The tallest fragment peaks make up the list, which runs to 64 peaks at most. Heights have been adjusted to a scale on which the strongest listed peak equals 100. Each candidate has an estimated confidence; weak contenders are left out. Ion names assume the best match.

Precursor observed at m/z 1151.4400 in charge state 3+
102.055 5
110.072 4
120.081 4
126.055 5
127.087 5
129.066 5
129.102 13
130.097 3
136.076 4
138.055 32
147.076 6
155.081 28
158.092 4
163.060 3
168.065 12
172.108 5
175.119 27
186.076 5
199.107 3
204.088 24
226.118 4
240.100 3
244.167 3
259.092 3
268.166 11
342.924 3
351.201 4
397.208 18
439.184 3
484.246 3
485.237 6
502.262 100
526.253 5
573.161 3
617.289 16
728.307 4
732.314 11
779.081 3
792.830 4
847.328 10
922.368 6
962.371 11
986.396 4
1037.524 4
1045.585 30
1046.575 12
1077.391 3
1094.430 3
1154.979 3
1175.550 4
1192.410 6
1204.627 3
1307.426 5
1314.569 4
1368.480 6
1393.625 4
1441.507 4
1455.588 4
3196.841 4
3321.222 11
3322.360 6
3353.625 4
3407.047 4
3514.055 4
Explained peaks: 102.055 -> imm E; 147.076 -> a2; 158.092 -> y1-NH3; 175.119 -> y1; 268.166 -> internal-PGL; 397.208 -> internal-PGLE; 484.246 -> y4-H2O; 485.237 -> y4-NH3; 502.262 -> y4; 526.253 -> internal-PGLEE; 617.289 -> y5; 732.314 -> y6; 847.328 -> y7; 962.371 -> y8; 1077.391 -> y9; 1192.410 -> y10; 1307.426 -> y11; 1368.480 -> y22-NH3 2+; 1441.507 -> y23 2+
Best hit: SSPGLEEQEEEREEEEEEDDDDDDDPTER
Match confidence: probable
Formula: C133H198N36O72; Precursor error: +1.2 ppm; Cleavages seen: 10 of 28; From protein: Immunoglobulin superfamily member 3 (IGSF3, O75054); Measured neutral mass: 3451.298 Da

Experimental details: The sample under study is from Homo sapiens. The sample: strain: ZR-75-1; material: cultured breast cancer cells; health: breast carcinoma cell line; method: label-free LC-MS/MS, Q Exactive. Enzyme used for proteolysis: trypsin. MS/MS fragmentation: HCD.